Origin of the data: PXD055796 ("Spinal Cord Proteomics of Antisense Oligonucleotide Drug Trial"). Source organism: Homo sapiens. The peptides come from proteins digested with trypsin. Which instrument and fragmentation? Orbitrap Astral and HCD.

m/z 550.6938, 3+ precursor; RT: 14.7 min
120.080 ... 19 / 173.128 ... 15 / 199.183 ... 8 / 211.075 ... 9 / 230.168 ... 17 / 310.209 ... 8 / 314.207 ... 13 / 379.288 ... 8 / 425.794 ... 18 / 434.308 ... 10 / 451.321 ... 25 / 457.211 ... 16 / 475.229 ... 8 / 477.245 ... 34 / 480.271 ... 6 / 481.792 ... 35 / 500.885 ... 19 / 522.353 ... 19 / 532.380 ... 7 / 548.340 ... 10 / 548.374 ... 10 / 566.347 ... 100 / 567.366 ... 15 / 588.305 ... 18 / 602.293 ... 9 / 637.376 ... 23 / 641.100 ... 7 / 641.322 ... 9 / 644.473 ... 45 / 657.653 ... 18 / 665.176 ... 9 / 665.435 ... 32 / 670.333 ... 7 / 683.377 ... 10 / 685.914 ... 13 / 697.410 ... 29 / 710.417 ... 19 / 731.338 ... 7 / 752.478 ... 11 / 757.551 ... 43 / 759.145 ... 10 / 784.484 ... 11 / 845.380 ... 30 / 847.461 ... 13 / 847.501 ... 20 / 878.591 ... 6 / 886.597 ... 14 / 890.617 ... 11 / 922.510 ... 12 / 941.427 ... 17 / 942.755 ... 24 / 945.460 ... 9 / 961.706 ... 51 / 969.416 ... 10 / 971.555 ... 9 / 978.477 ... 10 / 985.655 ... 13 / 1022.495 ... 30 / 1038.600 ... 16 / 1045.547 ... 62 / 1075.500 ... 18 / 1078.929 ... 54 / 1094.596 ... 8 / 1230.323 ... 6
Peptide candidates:
- [TMTpro]-LLLLEVVDK[TMTpro]	0.99
Modifications: a TMTpro tag on the N-terminus and a TMTpro tag on K9; Elemental formula: C65[13C]14H138N12[15N]4O20; Mass error: -1.7 ppm; Matched intensity: 21%; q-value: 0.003; From protein: KICSTOR complex protein SZT2 (SZT2, Q5T011); Protein positions: 2649-2657
Assigned peaks:
* 451.321 = y_1
* 548.340 = y_2-H2O
* 566.347 = y_2
* 644.473 = b_3
* 757.551 = b_4
* 886.597 = b_5
* 985.655 = b_6